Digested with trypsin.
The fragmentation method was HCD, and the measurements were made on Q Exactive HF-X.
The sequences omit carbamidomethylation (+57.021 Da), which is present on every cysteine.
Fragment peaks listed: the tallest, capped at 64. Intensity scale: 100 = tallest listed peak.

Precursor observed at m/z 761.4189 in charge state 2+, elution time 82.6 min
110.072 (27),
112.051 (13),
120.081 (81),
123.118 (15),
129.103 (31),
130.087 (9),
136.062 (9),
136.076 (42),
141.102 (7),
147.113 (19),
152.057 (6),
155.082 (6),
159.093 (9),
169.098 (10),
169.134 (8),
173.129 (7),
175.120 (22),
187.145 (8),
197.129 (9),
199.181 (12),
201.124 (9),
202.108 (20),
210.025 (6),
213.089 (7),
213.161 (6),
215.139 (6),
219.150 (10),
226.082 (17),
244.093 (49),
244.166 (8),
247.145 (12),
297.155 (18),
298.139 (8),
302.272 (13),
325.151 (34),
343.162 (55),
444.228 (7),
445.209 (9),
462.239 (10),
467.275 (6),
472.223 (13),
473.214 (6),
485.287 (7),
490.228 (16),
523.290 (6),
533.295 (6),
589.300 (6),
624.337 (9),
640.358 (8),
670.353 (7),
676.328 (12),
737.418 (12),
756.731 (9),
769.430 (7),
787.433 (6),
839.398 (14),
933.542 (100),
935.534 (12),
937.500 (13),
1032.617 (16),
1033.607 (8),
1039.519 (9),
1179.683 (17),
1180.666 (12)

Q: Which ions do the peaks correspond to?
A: immonium F (120.081); y1-18 (129.103); y1-17 (130.087); y1 (147.113); VP-28 internal (169.134); LT-28 internal (187.145); VP internal (197.129); VL internal (213.161); LT internal (215.139); VF-28 internal (219.150); b2-18 (226.082); b2 (244.093); VF internal (247.145); b3-18 (325.151); b3 (343.162); a4 (462.239); y9^2 (467.275); b4-18 (472.223); b4 (490.228); y5 (523.290); b5 (589.300); y6 (624.337); y7 (737.418); y9 (933.542); y10 (1032.617); y11 (1179.683)

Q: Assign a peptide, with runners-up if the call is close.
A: ENVFVPVLTGTAFK [almost certain, 99%]

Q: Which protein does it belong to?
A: Elongation factor G, mitochondrial (PEFG, D8LFY4), residues 324 to 337.

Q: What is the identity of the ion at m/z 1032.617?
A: The ion y10 accounts for m/z 1032.617: the last 10 residues (VPVLTGTAFK), charge 1+.

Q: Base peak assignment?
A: The ion y9 gives the peak at m/z 933.542; it corresponds to the last 9 residues (PVLTGTAFK), charge 1+.